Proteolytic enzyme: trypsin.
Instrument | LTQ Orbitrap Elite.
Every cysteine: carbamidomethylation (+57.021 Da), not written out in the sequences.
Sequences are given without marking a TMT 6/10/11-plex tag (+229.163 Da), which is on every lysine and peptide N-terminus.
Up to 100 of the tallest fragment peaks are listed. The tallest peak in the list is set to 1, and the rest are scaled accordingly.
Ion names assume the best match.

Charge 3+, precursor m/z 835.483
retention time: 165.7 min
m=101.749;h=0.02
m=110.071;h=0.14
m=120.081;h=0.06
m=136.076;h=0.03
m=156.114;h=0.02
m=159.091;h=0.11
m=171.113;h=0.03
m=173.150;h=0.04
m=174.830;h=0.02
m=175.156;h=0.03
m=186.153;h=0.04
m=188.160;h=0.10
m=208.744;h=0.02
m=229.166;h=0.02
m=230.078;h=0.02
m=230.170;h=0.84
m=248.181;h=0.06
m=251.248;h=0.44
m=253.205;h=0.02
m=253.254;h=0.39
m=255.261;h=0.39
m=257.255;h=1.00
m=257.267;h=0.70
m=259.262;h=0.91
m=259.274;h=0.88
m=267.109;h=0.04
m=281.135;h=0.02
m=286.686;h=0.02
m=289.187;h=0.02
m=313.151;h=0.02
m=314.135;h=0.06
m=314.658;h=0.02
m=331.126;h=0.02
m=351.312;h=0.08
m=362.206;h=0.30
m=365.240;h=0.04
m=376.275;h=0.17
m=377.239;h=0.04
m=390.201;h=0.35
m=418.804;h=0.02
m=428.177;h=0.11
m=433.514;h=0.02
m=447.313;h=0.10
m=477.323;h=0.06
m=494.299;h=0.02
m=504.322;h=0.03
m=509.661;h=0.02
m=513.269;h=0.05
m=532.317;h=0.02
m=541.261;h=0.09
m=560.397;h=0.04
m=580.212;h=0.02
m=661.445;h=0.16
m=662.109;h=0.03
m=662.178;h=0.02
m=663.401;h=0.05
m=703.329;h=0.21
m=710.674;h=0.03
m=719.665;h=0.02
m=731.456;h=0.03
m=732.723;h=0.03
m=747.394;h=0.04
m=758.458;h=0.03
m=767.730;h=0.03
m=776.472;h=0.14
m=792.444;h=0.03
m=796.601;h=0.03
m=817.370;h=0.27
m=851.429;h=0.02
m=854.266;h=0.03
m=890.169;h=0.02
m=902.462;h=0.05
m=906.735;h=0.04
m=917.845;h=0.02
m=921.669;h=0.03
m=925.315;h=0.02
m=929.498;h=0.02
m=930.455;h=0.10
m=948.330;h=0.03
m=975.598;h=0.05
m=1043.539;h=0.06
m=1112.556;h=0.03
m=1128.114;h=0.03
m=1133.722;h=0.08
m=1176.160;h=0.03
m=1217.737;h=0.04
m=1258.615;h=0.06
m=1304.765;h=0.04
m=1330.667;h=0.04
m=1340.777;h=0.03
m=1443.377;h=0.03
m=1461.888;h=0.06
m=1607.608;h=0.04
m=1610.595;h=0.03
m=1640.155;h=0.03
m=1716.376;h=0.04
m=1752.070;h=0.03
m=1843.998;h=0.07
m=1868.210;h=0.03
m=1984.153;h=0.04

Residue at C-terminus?
Residue: lysine (K).

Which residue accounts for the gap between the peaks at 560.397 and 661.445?
With a residue mass of 101.048, threonine (T) matches the gap of 101.048.

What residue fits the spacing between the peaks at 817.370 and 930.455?
The separation is 113.085, consistent with leucine or isoleucine (L/I) at residue mass 113.084.

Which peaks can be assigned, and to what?
230.170  whole tag
390.201  b1
362.206  a1
817.370  b5
703.329  b4
376.275  y1
661.445  y4
776.472  y5
428.177  PTDN internal
447.313  y2
930.455  b6
541.261  PTDNI internal
1133.722  y6
1843.998  b12
314.135  PTD internal
1043.539  b7
902.462  a6
560.397  y3
758.458  y5-H2O
1112.556  b8-H2O
731.456  y9^2
331.126  TDN internal

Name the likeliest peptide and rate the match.
CPTDNILSQIKDTLAK
P(correct): 99%

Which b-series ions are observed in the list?
b1, b4, b5, b6, b7 and b12.

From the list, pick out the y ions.
y1, y2, y3, y4, y5, y6 and y9.

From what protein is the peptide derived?
Vitellogenin domain-containing protein (MGAL_10B068583, A0A8B6DJL7), residues 438 to 453.

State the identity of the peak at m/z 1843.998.
It is b12 at m/z 1843.998: the first 12 residues (CPTDNILSQIKD), charge 1+.